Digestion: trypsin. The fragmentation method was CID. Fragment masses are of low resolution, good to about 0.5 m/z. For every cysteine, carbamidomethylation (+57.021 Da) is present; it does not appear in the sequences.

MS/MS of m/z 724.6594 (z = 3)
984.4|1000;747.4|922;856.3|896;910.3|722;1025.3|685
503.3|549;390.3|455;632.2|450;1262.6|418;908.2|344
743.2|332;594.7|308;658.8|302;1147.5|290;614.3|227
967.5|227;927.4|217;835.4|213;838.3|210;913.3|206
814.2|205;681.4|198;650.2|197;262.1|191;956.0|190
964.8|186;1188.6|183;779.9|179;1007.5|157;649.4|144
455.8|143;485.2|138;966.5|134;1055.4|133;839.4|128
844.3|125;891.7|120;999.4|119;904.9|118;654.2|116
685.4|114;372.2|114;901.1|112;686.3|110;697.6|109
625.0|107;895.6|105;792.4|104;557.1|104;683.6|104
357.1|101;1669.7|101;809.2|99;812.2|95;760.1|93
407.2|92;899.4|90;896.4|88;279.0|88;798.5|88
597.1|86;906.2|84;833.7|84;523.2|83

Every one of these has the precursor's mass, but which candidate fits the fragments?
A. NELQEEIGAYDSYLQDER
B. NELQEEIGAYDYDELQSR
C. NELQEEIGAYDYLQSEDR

It is B, NELQEEIGAYDYDELQSR. Matches among the b and y ions: 19 for A, 25 for B and 20 for C.

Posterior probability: 99%
Assignments:
b9: 984.4
y6: 747.4
b7: 856.3
y7: 910.3
y8: 1025.3
y4: 503.3
y3: 390.3
y5: 632.2
b11: 1262.6
y15^2+: 908.2
b6: 743.2
y9^2+: 594.7
y11^2+: 658.8
b10: 1147.5
b5 or y5-H2O: 614.3
b14^2+ or y14-H2O^2+: 835.4
b7-H2O: 838.3
b8: 913.3
y2: 262.1
b16^2+ or y16-H2O^2+: 956.0
y16^2+: 964.8
y9: 1188.6
y13^2+: 779.9
y8-H2O: 1007.5
y7^2+: 455.8
b4: 485.2
b7-H2O 13C: 839.4
y14^2+: 844.3
b15^2+: 891.7
b17^2+: 999.4
y3-H2O or b6^2+: 372.2
b3: 357.1
b14: 1669.7
y15-H2O^2+: 899.4
b5-NH3: 597.1